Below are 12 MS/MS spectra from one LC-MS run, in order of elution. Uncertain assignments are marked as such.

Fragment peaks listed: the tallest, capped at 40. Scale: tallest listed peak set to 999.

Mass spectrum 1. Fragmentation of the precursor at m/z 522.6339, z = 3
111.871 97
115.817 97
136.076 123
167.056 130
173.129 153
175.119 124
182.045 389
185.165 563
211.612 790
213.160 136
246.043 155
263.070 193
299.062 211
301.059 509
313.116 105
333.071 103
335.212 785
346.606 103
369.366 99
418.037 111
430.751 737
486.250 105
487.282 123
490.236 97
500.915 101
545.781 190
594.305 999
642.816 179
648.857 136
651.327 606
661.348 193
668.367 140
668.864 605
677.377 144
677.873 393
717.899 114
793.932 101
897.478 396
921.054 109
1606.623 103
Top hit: IVGAGLDRN[+0.9840]GLRPAR
Probability: 70%
Also possible: none in contention
Precursor neutral mass: 1564.880 Da
Annotation:
111.871 97 ?
115.817 97 ?
136.076 123 ?
167.056 130 ?
173.129 153 ?
175.119 124 y1
182.045 389 ?
185.165 563 a2
211.612 790 ?
213.160 136 b2
246.043 155 ?
263.070 193 ?
299.062 211 ?
301.059 509 ?
313.116 105 ?
333.071 103 ?
335.212 785 y6^2+
346.606 103 ?
369.366 99 ?
418.037 111 ?
430.751 737 ?
486.250 105 ?
487.282 123 ?
490.236 97 ?
500.915 101 ?
545.781 190 ?
594.305 999 ?
642.816 179 ?
648.857 136 y12^2+
651.327 606 ?
661.348 193 ?
668.367 140 y13-H2O^2+
668.864 605 y13-NH3^2+
677.377 144 y13^2+
677.873 393 ?
717.899 114 y14-H2O^2+
793.932 101 ?
897.478 396 b9
921.054 109 ?
1606.623 103 ?

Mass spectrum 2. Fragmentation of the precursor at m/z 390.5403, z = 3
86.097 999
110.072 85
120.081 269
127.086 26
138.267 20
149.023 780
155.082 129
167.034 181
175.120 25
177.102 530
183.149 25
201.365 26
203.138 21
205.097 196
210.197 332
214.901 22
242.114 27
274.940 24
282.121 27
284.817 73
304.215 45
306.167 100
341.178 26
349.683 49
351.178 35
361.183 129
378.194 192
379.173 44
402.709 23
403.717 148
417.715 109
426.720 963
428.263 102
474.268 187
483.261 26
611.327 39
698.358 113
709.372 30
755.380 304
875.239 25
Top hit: GFIPGSHIS[+27.9949]AR
Probability: 90%
Also possible: none in contention
PTMs: formylation on S9
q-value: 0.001
Precursor neutral mass: 1168.599 Da
Order not fixed by the main ion series: G1-F2, S9-A10
Annotation:
86.097 999 imm. L/I
110.072 85 imm. H
120.081 269 imm. F
127.086 26 int. PG-CO
138.267 20 ?
149.023 780 ?
155.082 129 int. PG
167.034 181 ?
175.120 25 y1
177.102 530 a2
183.149 25 ?
201.365 26 ?
203.138 21 ?
205.097 196 b2
210.197 332 ?
214.901 22 ?
242.114 27 int. PGS
274.940 24 ?
282.121 27 int. GSH
284.817 73 y8^3+
304.215 45 ?
306.167 100 y5^2+
341.178 26 ?
349.683 49 y6^2+
351.178 35 ?
361.183 129 y3
378.194 192 y7^2+
379.173 44 int. PGSH
402.709 23 ?
403.717 148 ?
417.715 109 y8-H2O^2+
426.720 963 y8^2+
428.263 102 ?
474.268 187 y4
483.261 26 y9^2+
611.327 39 y5
698.358 113 y6
709.372 30 ?
755.380 304 y7
875.239 25 ?

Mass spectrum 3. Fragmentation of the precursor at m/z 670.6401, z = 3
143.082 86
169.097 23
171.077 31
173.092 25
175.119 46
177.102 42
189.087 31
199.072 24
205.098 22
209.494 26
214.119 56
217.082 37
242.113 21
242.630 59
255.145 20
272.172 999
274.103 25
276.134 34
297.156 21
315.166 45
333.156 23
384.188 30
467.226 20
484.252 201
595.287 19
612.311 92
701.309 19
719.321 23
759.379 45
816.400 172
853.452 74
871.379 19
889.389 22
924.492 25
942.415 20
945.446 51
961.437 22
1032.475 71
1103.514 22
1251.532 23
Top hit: AAATSTN[+0.9840]TSTASEGFQPDPR
Probability: 95%
Also possible: none in contention
PTMs: deamidation on N7
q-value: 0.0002
Precursor neutral mass: 2008.898 Da
Order not fixed by the main ion series: S5-T8, S9-T10, P17-D18
Annotation:
143.082 86 b2
169.097 23 ?
171.077 31 int. TS-H2O
173.092 25 int. AT
175.119 46 y1
177.102 42 int. GF-CO
189.087 31 int. TS
199.072 24 int. TN[+0.9840]-H2O
205.098 22 int. GF
209.494 26 ?
214.119 56 b3
217.082 37 int. TN[+0.9840]
242.113 21 ?
242.630 59 y4^2+
255.145 20 y2-NH3
272.172 999 y2
274.103 25 int. SEG
276.134 34 int. FQ
297.156 21 b4-H2O
315.166 45 b4
333.156 23 int. GFQ
384.188 30 b5-H2O
467.226 20 y4-NH3
484.252 201 y4
595.287 19 y5-NH3
612.311 92 y5
701.309 19 b8-H2O
719.321 23 b8
759.379 45 y6
816.400 172 y7
853.452 74 ?
871.379 19 ?
889.389 22 b10-H2O
924.492 25 ?
942.415 20 ?
945.446 51 y8
961.437 22 ?
1032.475 71 y9
1103.514 22 y10
1251.532 23 b14

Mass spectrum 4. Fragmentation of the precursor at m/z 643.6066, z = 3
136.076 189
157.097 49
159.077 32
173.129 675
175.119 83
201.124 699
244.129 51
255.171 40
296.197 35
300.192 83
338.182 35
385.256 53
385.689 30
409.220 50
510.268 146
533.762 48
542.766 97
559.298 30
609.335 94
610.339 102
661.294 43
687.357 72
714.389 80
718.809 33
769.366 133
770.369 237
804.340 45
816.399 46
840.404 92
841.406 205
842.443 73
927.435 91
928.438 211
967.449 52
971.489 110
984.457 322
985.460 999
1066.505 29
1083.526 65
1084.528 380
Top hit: TGYGNN[+0.9840]GEDGFEGAFHQK
Probability: 85%
Also possible: none in contention
PTMs: deamidation on N6
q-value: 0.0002
Precursor neutral mass: 1927.798 Da
Order not fixed by the main ion series: T1-G2, G4-N5, G7-F11, G13-A14, F15-K18
Annotation:
136.076 189 imm. Y
157.097 49 ?
159.077 32 b2
173.129 675 ?
175.119 83 ?
201.124 699 ?
244.129 51 ?
255.171 40 ?
296.197 35 ?
300.192 83 ?
338.182 35 ?
385.256 53 ?
385.689 30 ?
409.220 50 ?
510.268 146 ?
533.762 48 ?
542.766 97 ?
559.298 30 y4
609.335 94 ?
610.339 102 ?
661.294 43 y12^2+
687.357 72 y6
714.389 80 ?
718.809 33 y13^2+
769.366 133 ?
770.369 237 ?
804.340 45 y15^2+
816.399 46 y7
840.404 92 ?
841.406 205 ?
842.443 73 ?
927.435 91 ?
928.438 211 ?
967.449 52 ?
971.489 110 ?
984.457 322 ?
985.460 999 ?
1066.505 29 ?
1083.526 65 ?
1084.528 380 ?

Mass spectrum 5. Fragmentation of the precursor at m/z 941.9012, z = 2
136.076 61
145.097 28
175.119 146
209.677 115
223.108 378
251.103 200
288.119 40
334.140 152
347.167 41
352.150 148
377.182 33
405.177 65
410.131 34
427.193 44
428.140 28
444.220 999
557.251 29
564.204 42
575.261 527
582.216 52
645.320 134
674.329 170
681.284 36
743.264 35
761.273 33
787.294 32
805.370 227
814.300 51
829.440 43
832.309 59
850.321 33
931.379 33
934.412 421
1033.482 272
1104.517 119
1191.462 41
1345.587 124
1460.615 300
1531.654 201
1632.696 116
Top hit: SYTADD[-18.0106]GSAVEMVMPGDR
Probability: 75%
Also possible: SYTADDGS[-18.0106]AVEMVMPGDR (confidence 10%)
The fragments leave the site open.
Precursor neutral mass: 1881.788 Da
Annotation, taking the likeliest candidate:
136.076 61 imm. Y
145.097 28 ?
175.119 146 y1
209.677 115 ?
223.108 378 a2
251.103 200 b2
288.119 40 int. TAD
334.140 152 b3-H2O
347.167 41 y3
352.150 148 b3
377.182 33 ?
405.177 65 b4-H2O
410.131 34 ?
427.193 44 y4-NH3
428.140 28 ?
444.220 999 y4
557.251 29 y5-H2O
564.204 42 ?
575.261 527 y5
582.216 52 ?
645.320 134 ?
674.329 170 y6
681.284 36 ?
743.264 35 ?
761.273 33 b8-H2O
787.294 32 ?
805.370 227 y7
814.300 51 ?
829.440 43 ?
832.309 59 b9-H2O
850.321 33 b9
931.379 33 b10-H2O
934.412 421 y8
1033.482 272 y9
1104.517 119 y10
1191.462 41 b12-H2O
1345.587 124 y13
1460.615 300 y14
1531.654 201 y15
1632.696 116 y16

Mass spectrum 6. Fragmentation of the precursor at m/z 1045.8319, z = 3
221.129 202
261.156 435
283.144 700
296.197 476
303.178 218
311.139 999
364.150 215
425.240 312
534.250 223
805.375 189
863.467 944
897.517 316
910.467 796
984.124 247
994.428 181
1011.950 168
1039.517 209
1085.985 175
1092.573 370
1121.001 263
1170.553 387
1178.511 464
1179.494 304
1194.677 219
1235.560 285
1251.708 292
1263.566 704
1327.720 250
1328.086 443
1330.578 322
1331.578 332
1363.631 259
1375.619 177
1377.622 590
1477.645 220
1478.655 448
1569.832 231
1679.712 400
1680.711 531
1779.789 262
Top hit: IAPVVEGLDAFDQMAVDQAMIDRDGTDNK picked at isotope +1
Probability: 90%
Also possible: none in contention
PTMs: none
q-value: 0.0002
Precursor neutral mass: 3134.474 Da (M+1 peak)
Order not fixed by the main ion series: I1-A2, P3-V4, G7-L8, A10-F11, D12-Q13, M14-V16, A19-D22, R23-D24, G25-D27, N28-K29
Annotation:
221.129 202 ?
261.156 435 y2
283.144 700 ?
296.197 476 int. PVV
303.178 218 ?
311.139 999 ?
364.150 215 ?
425.240 312 int. PVVE
534.250 223 y5
805.375 189 y7
863.467 944 ?
897.517 316 ?
910.467 796 ?
984.124 247 y27^3+
994.428 181 ?
1011.950 168 y18^2+
1039.517 209 ?
1085.985 175 ?
1092.573 370 ?
1121.001 263 y20^2+
1170.553 387 ?
1178.511 464 y21^2+
1179.494 304 ?
1194.677 219 ?
1235.560 285 y11
1251.708 292 ?
1263.566 704 y23^2+
1327.720 250 ?
1328.086 443 y24^2+
1330.578 322 ?
1331.578 332 ?
1363.631 259 y12
1375.619 177 ?
1377.622 590 y25^2+
1477.645 220 ?
1478.655 448 y13
1569.832 231 ?
1679.712 400 ?
1680.711 531 ?
1779.789 262 y16

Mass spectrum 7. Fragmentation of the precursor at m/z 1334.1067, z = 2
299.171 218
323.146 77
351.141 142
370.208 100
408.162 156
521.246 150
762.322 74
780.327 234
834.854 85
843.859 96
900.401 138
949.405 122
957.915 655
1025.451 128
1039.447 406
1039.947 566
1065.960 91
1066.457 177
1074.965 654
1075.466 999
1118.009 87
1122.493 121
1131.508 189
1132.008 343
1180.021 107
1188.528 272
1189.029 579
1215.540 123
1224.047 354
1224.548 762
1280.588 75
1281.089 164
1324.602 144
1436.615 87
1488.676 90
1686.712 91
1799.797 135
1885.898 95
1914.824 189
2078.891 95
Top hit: DM[+15.9949]NDFAAVNAIYGQYFDEATAPAR picked at isotope +1
Probability: 45%
Also possible: none in contention
Precursor neutral mass: 2666.199 Da (M+1 peak)
Annotation:
299.171 218 ?
323.146 77 ?
351.141 142 ?
370.208 100 ?
408.162 156 ?
521.246 150 ?
762.322 74 ?
780.327 234 ?
834.854 85 ?
843.859 96 ?
900.401 138 ?
949.405 122 ?
957.915 655 ?
1025.451 128 ?
1039.447 406 ?
1039.947 566 ?
1065.960 91 ?
1066.457 177 ?
1074.965 654 ?
1075.466 999 ?
1118.009 87 ?
1122.493 121 ?
1131.508 189 ?
1132.008 343 ?
1180.021 107 ?
1188.528 272 ?
1189.029 579 ?
1215.540 123 ?
1224.047 354 ?
1224.548 762 ?
1280.588 75 ?
1281.089 164 ?
1324.602 144 precursor-H2O^2+
1436.615 87 ?
1488.676 90 y13
1686.712 91 ?
1799.797 135 ?
1885.898 95 y17
1914.824 189 ?
2078.891 95 ?

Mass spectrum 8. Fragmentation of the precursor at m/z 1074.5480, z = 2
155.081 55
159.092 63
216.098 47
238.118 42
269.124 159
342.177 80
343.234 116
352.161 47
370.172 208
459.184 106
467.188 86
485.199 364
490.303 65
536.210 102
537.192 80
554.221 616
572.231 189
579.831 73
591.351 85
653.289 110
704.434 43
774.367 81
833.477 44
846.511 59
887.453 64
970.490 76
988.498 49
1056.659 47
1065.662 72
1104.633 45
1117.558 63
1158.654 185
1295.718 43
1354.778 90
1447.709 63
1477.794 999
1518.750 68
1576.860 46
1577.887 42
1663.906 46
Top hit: [+26.0157]-AGNTDSVPEFSLAEITFPVK
Probability: 90%
Also possible: none in contention
PTMs: an acetaldehyde adduct on the N-terminus
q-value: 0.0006
Precursor neutral mass: 2147.081 Da
Order not fixed by the main ion series: A1-G2, P8-F10, S11-A13, P18-K20
Annotation:
155.081 55 b2
159.092 63 ?
216.098 47 int. NT
238.118 42 ?
269.124 159 b3
342.177 80 a4
343.234 116 y3
352.161 47 b4-H2O
370.172 208 b4
459.184 106 ?
467.188 86 b5-H2O
485.199 364 b5
490.303 65 y4
536.210 102 ?
537.192 80 ?
554.221 616 b6-H2O
572.231 189 b6
579.831 73 ?
591.351 85 y5
653.289 110 b7-H2O
704.434 43 y6
774.367 81 ?
833.477 44 y7
846.511 59 ?
887.453 64 ?
970.490 76 ?
988.498 49 y18-H2O^2+
1056.659 47 ?
1065.662 72 ?
1104.633 45 y10
1117.558 63 ?
1158.654 185 ?
1295.718 43 ?
1354.778 90 ?
1447.709 63 ?
1477.794 999 y13
1518.750 68 ?
1576.860 46 y14
1577.887 42 ?
1663.906 46 y15

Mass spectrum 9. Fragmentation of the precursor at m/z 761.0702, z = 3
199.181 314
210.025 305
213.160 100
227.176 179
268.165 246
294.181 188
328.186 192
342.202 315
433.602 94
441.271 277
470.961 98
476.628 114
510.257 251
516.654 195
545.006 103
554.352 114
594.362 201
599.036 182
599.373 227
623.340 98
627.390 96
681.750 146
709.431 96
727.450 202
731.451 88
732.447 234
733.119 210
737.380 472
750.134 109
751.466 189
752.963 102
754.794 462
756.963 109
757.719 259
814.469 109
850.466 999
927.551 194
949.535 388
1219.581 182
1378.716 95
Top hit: IIDVIN[+0.9840]AYGGSDLVLNLDTFK
Probability: 90%
Also possible: none in contention
PTMs: deamidation on N6
Precursor neutral mass: 2280.189 Da
Order not fixed by the main ion series: N6-Y8, G9-D12, D18-T19, F20-K21
Annotation:
199.181 314 a2
210.025 305 ?
213.160 100 int. VI
227.176 179 b2
268.165 246 ?
294.181 188 y2
328.186 192 int. IDV
342.202 315 b3
433.602 94 ?
441.271 277 b4
470.961 98 ?
476.628 114 ?
510.257 251 y4
516.654 195 ?
545.006 103 ?
554.352 114 b5
594.362 201 ?
599.036 182 ?
599.373 227 ?
623.340 98 y5
627.390 96 ?
681.750 146 ?
709.431 96 ?
727.450 202 ?
731.451 88 ?
732.447 234 ?
733.119 210 ?
737.380 472 y6
750.134 109 ?
751.466 189 ?
752.963 102 ?
754.794 462 ?
756.963 109 ?
757.719 259 ?
814.469 109 ?
850.466 999 y7
927.551 194 ?
949.535 388 y8
1219.581 182 b12
1378.716 95 y13

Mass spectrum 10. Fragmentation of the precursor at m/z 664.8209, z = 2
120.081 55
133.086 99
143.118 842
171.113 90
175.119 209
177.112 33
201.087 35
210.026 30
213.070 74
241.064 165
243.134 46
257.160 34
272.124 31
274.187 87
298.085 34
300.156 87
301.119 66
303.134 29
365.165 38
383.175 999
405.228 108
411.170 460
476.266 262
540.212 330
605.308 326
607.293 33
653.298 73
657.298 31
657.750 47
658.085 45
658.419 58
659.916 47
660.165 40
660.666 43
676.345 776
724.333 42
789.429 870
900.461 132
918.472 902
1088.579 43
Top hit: C[+39.9949]PGIELAEAMVR
Probability: 75%
Also possible: none in contention
Precursor neutral mass: 1327.627 Da
Annotation:
120.081 55 ?
133.086 99 ?
143.118 842 int. GI-CO
171.113 90 int. GI
175.119 209 y1
177.112 33 ?
201.087 35 int. AE
210.026 30 ?
213.070 74 a2
241.064 165 b2
243.134 46 int. IE
257.160 34 y2-NH3
272.124 31 int. AEA
274.187 87 y2
298.085 34 b3
300.156 87 int. GIE
301.119 66 ?
303.134 29 ?
365.165 38 ?
383.175 999 a4
405.228 108 y3
411.170 460 b4
476.266 262 y4
540.212 330 b5
605.308 326 y5
607.293 33 ?
653.298 73 b6
657.298 31 ?
657.750 47 ?
658.085 45 ?
658.419 58 ?
659.916 47 ?
660.165 40 ?
660.666 43 ?
676.345 776 y6
724.333 42 b7
789.429 870 y7
900.461 132 y8-H2O
918.472 902 y8
1088.579 43 y10

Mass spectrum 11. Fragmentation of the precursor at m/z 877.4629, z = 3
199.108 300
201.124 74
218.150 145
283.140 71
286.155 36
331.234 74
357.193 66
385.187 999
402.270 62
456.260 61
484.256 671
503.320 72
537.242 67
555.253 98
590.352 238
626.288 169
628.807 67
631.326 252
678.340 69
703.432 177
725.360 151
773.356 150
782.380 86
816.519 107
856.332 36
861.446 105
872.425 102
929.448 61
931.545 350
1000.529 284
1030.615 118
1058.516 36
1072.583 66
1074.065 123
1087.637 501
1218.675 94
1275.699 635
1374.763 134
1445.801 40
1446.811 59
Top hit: [+26.0157]-TAWVFPGQGSQAVGMGVDLLSTAIAK
Probability: 85%
Also possible: none in contention
PTMs: an acetaldehyde adduct on the N-terminus
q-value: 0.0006
Precursor neutral mass: 2629.367 Da
Order not fixed by the main ion series: T1-A2, P6-Q11, A25-K26
Annotation:
199.108 300 b2
201.124 74 y2-NH3
218.150 145 y2
283.140 71 int. PGQ
286.155 36 int. WV
331.234 74 y3
357.193 66 a3
385.187 999 b3
402.270 62 y4
456.260 61 a4
484.256 671 b4
503.320 72 y5
537.242 67 ?
555.253 98 int. PGQGSQ
590.352 238 y6
626.288 169 ?
628.807 67 ?
631.326 252 b5
678.340 69 ?
703.432 177 y7
725.360 151 ?
773.356 150 ?
782.380 86 ?
816.519 107 y8
856.332 36 ?
861.446 105 ?
872.425 102 ?
929.448 61 ?
931.545 350 y9
1000.529 284 y21^2+
1030.615 118 y10
1058.516 36 ?
1072.583 66 ?
1074.065 123 y22^2+
1087.637 501 y11
1218.675 94 y12
1275.699 635 y13
1374.763 134 y14
1445.801 40 y15
1446.811 59 y15 iso1

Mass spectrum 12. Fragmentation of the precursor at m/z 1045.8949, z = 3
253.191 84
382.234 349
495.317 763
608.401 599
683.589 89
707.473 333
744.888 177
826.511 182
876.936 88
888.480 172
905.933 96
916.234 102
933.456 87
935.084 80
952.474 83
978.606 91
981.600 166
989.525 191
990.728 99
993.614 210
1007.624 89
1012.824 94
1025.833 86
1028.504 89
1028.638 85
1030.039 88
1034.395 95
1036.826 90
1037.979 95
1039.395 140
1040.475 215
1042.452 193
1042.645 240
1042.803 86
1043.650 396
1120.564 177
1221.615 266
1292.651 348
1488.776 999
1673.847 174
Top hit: [+26.0157]-LLELLVNPGESVTAGQPVATMTSAELAELR
Probability: 40%
Also possible: none in contention
Precursor neutral mass: 3134.663 Da
Annotation:
253.191 84 b2
382.234 349 b3
495.317 763 b4
608.401 599 b5
683.589 89 ?
707.473 333 b6
744.888 177 y14^2+
826.511 182 ?
876.936 88 ?
888.480 172 y8
905.933 96 ?
916.234 102 ?
933.456 87 ?
935.084 80 ?
952.474 83 ?
978.606 91 ?
981.600 166 ?
989.525 191 y9
990.728 99 ?
993.614 210 ?
1007.624 89 ?
1012.824 94 ?
1025.833 86 ?
1028.504 89 ?
1028.638 85 ?
1030.039 88 ?
1034.395 95 ?
1036.826 90 ?
1037.979 95 ?
1039.395 140 ?
1040.475 215 ?
1042.452 193 ?
1042.645 240 ?
1042.803 86 ?
1043.650 396 ?
1120.564 177 y10
1221.615 266 y11
1292.651 348 y12
1488.776 999 y14
1673.847 174 y16

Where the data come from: The sample was sourced from Synechocystis sp. PCC 6803 substr. GT-I. Conditions of this sample: strain: PCC 6803 substrain GT-I; material: cells; medium: BG-11; setting: turbidostat photobioreactor, artificial day-night light regime, 7% CO2. Digested with trypsin. Mass spectrometer: Q Exactive HF. Fragmentation method: HCD.